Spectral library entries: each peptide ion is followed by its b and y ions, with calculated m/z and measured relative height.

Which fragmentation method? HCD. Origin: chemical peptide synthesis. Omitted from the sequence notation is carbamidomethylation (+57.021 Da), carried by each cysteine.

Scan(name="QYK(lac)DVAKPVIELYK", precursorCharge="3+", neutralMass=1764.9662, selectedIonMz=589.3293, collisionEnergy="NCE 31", mz=[147.113, 276.655, 292.129, 310.176, 333.197, 423.260, 431.258, 495.305, 530.824, 552.303, 607.272, 637.871, 665.387, 706.341, 737.929, 764.455, 777.378, 810.438, 819.461, 861.508, 905.473, 989.603, 1002.525, 1060.640, 1214.678, 1274.735], intensity=[61, 1, 12, 31, 6, 11, 67, 9, 5, 22, 9, 32, 29, 3, 38, 15, 29, 8, 7, 100, 1, 2, 1, 6, 1, 2], assignment=["y1", "y4++", "b2", "y2", "y5++", "y3", "y7++", "y8++", "y9++", "y4", "b4", "y11++", "y5", "b5", "y12++", "y6", "b6", "b13++", "y13++", "y7", "b7", "y8", "b8", "y9", "b10", "y11"])

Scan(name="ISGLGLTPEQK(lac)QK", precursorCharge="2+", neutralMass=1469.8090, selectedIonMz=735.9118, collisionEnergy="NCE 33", mz=[147.113, 201.123, 258.145, 275.171, 371.229, 415.224, 428.250, 465.748, 475.287, 541.334, 603.346, 642.382, 732.389, 829.441, 930.489, 1043.573, 1100.595, 1213.679, 1270.700, 1357.732], intensity=[7, 9, 29, 3, 5, 7, 13, 3, 12, 3, 12, 2, 6, 100, 53, 12, 48, 3, 6, 7], assignment=["y1", "b2", "b3", "y2", "b4", "y6++", "b5", "y7++", "y3", "b6", "y4", "b7", "y5", "y6", "y7", "y8", "y9", "y10", "y11", "y12"])

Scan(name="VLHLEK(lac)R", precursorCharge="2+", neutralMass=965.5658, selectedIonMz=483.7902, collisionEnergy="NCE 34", mz=[175.119, 213.160, 350.219, 375.235, 377.714, 434.256, 504.278, 617.362, 754.421, 867.505], intensity=[20, 5, 17, 19, 100, 14, 28, 68, 47, 5], assignment=["y1", "b2", "b3", "y2", "y5++", "y6++", "y3", "y4", "y5", "y6"])

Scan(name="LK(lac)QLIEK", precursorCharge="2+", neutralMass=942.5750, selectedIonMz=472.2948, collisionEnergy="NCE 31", mz=[147.113, 276.155, 314.207, 389.239, 415.753, 442.266, 502.324, 555.350, 630.382, 668.434, 797.477, 830.498], intensity=[69, 43, 59, 31, 22, 50, 24, 35, 100, 5, 1, 76], assignment=["y1", "y2", "b2", "y3", "y6++", "b3", "y4", "b4", "y5", "b5", "b6", "y6"])

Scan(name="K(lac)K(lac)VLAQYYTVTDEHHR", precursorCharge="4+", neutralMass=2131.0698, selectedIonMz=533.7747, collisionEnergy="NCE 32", mz=[175.119, 201.123, 205.135, 225.122, 289.643, 307.200, 312.178, 342.718, 347.157, 386.516, 397.681, 401.239, 447.215, 449.237, 488.279, 497.739, 500.308, 578.279, 579.270, 613.392, 620.335, 660.802, 684.429, 693.306, 724.831, 794.354, 812.488, 893.422, 975.551, 994.470, 1157.533], intensity=[52, 57, 1, 3, 7, 5, 35, 12, 6, 1, 39, 30, 52, 30, 7, 98, 80, 13, 100, 72, 2, 54, 38, 35, 7, 100, 51, 35, 15, 32, 1], assignment=["y1", "b2++", "b4+++", "y3++", "y4++", "b4++", "y2", "b5++", "y5++", "y9+++", "y6++", "b2", "y7++", "y3", "b7++", "y8++", "b3", "y4", "y9++", "b4", "b9++", "y10++", "b5", "y5", "y11++", "y6", "b6", "y7", "b7", "y8", "y9"])

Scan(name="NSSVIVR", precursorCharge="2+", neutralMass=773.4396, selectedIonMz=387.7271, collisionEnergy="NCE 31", mz=[175.119, 202.082, 243.674, 274.187, 287.190, 289.114, 330.706, 387.271, 486.340, 501.267, 573.372, 600.335, 660.404], intensity=[20, 13, 2, 9, 1, 1, 1, 100, 23, 1, 36, 1, 12], assignment=["y1", "b2", "y4++", "y2", "y5++", "b3", "y6++", "y3", "y4", "b5", "y5", "b6", "y6"])

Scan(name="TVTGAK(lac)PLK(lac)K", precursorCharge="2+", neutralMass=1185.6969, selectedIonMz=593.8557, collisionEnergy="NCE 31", mz=[147.113, 201.123, 302.171, 347.229, 364.203, 379.245, 430.230, 460.313, 493.798, 557.366, 757.482, 828.519, 840.483, 885.540, 986.588], intensity=[67, 74, 17, 41, 1, 9, 49, 19, 23, 100, 25, 7, 9, 38, 85], assignment=["y1", "b2", "b3", "y2", "b7++", "y5++", "b5", "y3", "y8++", "y4", "y5", "y6", "b8", "y7", "y8"])

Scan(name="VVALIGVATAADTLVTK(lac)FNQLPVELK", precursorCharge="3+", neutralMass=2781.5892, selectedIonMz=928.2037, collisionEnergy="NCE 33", mz=[147.113, 199.144, 260.197, 270.181, 383.265, 389.239, 488.308, 496.349, 553.371, 585.361, 652.439, 698.445, 723.476, 826.503, 940.546, 966.598, 1087.615, 1287.731, 1388.778, 1487.847], intensity=[21, 26, 18, 49, 26, 11, 4, 8, 7, 100, 7, 17, 4, 7, 16, 5, 26, 11, 28, 11], assignment=["y1", "b2", "y2", "b3", "b4", "y3", "y4", "b5", "b6", "y5", "b7", "y6", "b8", "y7", "y8", "b11", "y9", "y10", "y11", "y12"])

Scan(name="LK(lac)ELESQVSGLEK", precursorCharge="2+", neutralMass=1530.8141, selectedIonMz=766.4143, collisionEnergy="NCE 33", mz=[147.113, 276.155, 314.207, 443.250, 446.261, 533.293, 556.334, 572.298, 632.361, 847.452, 976.495, 1089.579, 1218.621, 1418.737], intensity=[37, 6, 77, 63, 19, 48, 7, 7, 17, 43, 43, 54, 100, 7], assignment=["y1", "y2", "b2", "b3", "y4", "y5", "b4", "b10++", "y6", "y8", "y9", "y10", "y11", "y12"])

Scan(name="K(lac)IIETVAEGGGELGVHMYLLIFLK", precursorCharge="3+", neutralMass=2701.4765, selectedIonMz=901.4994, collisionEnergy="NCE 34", mz=[147.113, 314.207, 427.292, 827.487, 956.530, 1013.551], intensity=[92, 55, 81, 37, 35, 100], assignment=["y1", "b2", "b3", "b7", "b8", "b9"])

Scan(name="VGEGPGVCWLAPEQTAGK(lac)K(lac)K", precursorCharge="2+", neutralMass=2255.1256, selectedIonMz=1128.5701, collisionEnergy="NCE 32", mz=[147.113, 157.097, 286.140, 343.161, 440.214, 497.235, 547.345, 596.304, 604.366, 675.404, 776.451, 904.510, 955.459, 986.004, 1033.552, 1130.605, 1201.642, 1314.726, 1500.806, 1652.774, 1660.836], intensity=[8, 12, 2, 4, 8, 5, 2, 14, 11, 9, 15, 4, 8, 16, 2, 100, 37, 13, 19, 2, 3], assignment=["y1", "b2", "b3", "b4", "b5", "b6", "y3", "b7", "y4", "y5", "y6", "y7", "b18++", "y17++", "y8", "y9", "y10", "y11", "y12", "b16", "y13"])

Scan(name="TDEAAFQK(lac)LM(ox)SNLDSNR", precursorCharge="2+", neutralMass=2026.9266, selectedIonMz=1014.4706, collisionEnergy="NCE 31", mz=[175.119, 217.082, 289.162, 346.124, 376.194, 417.162, 482.225, 488.199, 491.221, 604.305, 633.311, 635.267, 697.341, 718.348, 763.326, 770.875, 805.380, 806.393, 927.415, 952.415, 963.442, 1065.499, 1076.526, 1265.615, 1310.593, 1393.674, 1537.720, 1540.742, 1611.780, 1682.817, 1853.822], intensity=[36, 43, 20, 56, 60, 50, 2, 64, 62, 24, 15, 31, 8, 45, 17, 4, 88, 15, 7, 97, 36, 100, 8, 72, 5, 54, 2, 48, 26, 3, 1], assignment=["y1", "b2", "y2", "b3", "y3", "b4", "b8++", "b5", "y4", "y5", "y10++", "b6", "y11++", "y6", "b7", "y12++", "y7", "y13++", "b16++", "y8", "b8", "y9", "b9", "y10", "b11", "y11", "b13", "y12", "y13", "y14", "b16"])

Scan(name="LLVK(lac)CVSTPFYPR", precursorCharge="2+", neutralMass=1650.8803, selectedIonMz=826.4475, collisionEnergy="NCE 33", mz=[175.119, 227.175, 272.172, 326.244, 526.360, 679.356, 780.404, 867.436, 966.504], intensity=[47, 70, 34, 9, 7, 82, 18, 100, 55], assignment=["y1", "b2", "y2", "b3", "b4", "y5", "y6", "y7", "y8"])